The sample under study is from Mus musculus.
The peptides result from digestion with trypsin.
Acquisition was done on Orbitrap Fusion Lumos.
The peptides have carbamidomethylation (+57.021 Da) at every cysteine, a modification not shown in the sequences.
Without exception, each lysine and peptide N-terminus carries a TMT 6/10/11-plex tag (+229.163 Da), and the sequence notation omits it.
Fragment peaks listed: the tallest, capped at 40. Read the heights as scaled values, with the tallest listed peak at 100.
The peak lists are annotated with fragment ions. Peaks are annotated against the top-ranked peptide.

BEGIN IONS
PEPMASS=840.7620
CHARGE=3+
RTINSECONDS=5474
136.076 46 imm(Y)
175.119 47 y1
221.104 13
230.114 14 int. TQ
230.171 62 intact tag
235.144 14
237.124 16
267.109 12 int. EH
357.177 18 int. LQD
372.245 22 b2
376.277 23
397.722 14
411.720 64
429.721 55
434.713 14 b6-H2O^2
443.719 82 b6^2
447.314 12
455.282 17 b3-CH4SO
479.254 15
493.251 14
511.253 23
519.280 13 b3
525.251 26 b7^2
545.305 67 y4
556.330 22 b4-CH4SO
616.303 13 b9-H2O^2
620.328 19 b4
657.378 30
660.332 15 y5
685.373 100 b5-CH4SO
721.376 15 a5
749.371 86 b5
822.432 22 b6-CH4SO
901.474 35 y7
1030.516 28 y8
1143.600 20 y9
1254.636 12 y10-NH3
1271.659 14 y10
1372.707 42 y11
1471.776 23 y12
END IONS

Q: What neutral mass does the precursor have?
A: 2519.264 Da [(m/z − 1.00728) × 3].

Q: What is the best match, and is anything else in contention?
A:
#1 AAM(+15.99)TEHYVTQLELQDLQER (near certain)

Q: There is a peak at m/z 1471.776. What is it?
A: The ion y12 accounts for m/z 1471.776: the last 12 residues (VTQLELQDLQER), charge 1+.

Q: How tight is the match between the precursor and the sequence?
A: The computed m/z is 840.7582; the error is therefore +4.5 ppm.

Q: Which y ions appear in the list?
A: y1, y4, y5, y7, y8, y9, y10, y11 and y12.